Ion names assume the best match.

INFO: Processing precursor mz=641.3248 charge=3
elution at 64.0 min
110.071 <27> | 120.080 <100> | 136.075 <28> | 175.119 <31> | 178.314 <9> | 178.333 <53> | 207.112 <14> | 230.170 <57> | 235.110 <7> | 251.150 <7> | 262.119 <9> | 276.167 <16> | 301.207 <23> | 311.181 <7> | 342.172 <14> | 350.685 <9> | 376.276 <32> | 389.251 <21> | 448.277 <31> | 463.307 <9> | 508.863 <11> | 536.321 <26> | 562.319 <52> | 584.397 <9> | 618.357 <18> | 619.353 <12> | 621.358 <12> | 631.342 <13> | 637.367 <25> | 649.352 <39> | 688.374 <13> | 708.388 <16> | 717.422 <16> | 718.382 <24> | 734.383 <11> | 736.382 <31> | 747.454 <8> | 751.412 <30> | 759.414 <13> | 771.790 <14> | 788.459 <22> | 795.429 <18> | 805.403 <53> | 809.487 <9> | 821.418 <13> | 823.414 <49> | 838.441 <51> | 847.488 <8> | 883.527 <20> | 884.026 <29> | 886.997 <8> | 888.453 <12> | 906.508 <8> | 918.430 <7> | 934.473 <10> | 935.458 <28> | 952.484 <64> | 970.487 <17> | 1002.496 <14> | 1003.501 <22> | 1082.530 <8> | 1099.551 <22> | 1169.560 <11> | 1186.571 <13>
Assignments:
imm F: 120.08
y1: 175.12
int(SF-CO): 207.11
whole tag: 230.17
int(SF): 235.11
int(FN): 262.12
y2: 276.17
b1: 301.21
y3: 389.25
b2: 448.28
y4: 536.32
b3: 562.32
y5-H2O: 619.35
a4: 621.36
b4-H2O: 631.34
y5: 637.37
b4: 649.35
a5: 708.39
y6-NH3: 734.38
b5: 736.38
y6: 751.41
b6-H2O: 805.40
y7-NH3: 821.42
b6: 823.41
y7: 838.44
y8-H2O: 934.47
y8-NH3: 935.46
y8: 952.48
b7: 970.49
y9-NH3: 1082.53
y9: 1099.55
y10-NH3: 1169.56
Top hit: [TMT6plex]-AFNSSSFNSNTFLTR
Reliability: almost certain
Modified residues: a TMT 6/10/11-plex tag on the N-terminus
Formula: C82[13C]4H129N22[15N]O27
Monoisotopic mass: 1920.9533 Da
From protein: Ran GTPase-activating protein 1 (RANGAP1, P46060)
Protein positions: 501-515
Species: Homo sapiens
Neutral mass: 1920.953 Da
Order not shown by the fragments: none

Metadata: The analysed material came from Homo sapiens. Sample details: material: cultured cells. The peptides come from proteins digested with trypsin. How were the spectra acquired? On Orbitrap Fusion Lumos, using HCD.